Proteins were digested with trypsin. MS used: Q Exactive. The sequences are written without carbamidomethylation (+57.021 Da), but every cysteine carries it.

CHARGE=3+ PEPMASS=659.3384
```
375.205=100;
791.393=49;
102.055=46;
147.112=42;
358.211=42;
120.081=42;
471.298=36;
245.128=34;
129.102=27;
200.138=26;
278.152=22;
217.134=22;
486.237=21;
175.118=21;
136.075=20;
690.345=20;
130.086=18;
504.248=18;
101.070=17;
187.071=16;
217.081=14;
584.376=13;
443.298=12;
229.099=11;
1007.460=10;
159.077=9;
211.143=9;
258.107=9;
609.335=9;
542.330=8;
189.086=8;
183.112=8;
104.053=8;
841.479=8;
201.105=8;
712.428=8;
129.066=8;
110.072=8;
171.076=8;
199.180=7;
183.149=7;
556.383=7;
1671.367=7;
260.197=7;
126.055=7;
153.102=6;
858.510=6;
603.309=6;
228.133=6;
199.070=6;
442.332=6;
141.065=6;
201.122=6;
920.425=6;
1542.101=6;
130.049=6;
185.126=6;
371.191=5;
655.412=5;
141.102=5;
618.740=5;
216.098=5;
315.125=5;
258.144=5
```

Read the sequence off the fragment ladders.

A precursor at m/z 659.3384 with charge 3+ means a neutral mass of 1974.993 Da.

We read the y series from the C-terminus, starting from water plus a proton (19.018):
y1 147.112: +128.094 = K
y2 278.152: +131.040 = M
y3 375.205: +97.053 = P
y4 504.248: +129.043 = E
y5 603.309: +99.061 = V
y6 690.345: +87.036 = S
y7 791.393: +101.048 = T
y8 920.425: +129.032 = E
y9 1007.460: +87.035 = S
Gap from the last y ion to MH+: 968.54 = an unread stretch

Starting from a proton (1.007), the b series reads from the N-terminus:
b2 211.143: +210.136 = tentatively L/I + P, order unknown
b3 358.211: +147.068 = F
b4 471.298: +113.087 = L/I
b5 584.376: +113.078 = L/I
b6 655.412: +71.036 = A
b7 712.428: +57.016 = G
b8 841.479: +129.051 = E

Given the precursor mass, the b ion at 841.479 and the y ion at 1007.460 break bonds that are 128.07 apart: Q

The steps fix (210.136 Da)FLLAGEQSETSVEPMK, where a mass stands for residues that they leave open. Read L as L or I.

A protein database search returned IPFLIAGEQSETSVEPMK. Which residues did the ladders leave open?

210.136 Da is IP, whose residues add up to 210.137.
The whole peptide comes to 1974.997 Da, against 1974.993 measured.

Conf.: very strong
Ion assignments:
- 101.07: imm(Q)
- 102.06: imm(E)
- 104.05: imm(M)
- 120.08: imm(F)
- 129.07: int AG
- 129.10: y1-H2O
- 130.09: y1-NH3
- 147.11: y1
- 159.08: int GE-CO
- 171.08: int TS-H2O
- 183.15: a2
- 185.13: int IA
- 187.07: int GE
- 189.09: int TS
- 199.07: int SE-H2O
- 201.11: int PM-CO
- 211.14: b2
- 216.10: int QS
- 217.08: int SE
- 217.13: int PF-CO
- 229.10: int PM
- 245.13: int PF
- 258.11: int EQ
- 278.15: y2
- 358.21: b3
- 371.19: int IAGE
- 375.21: y3
- 443.30: a4
- 471.30: b4
- 486.24: y4-H2O
- 504.25: y4
- 542.33: int PFLIA
- 556.38: a5
- 584.38: b5
- 603.31: y5
- 655.41: b6
- 690.35: y6
- 712.43: b7
- 791.39: y7
- 841.48: b8
- 920.43: y8
- 1007.46: y9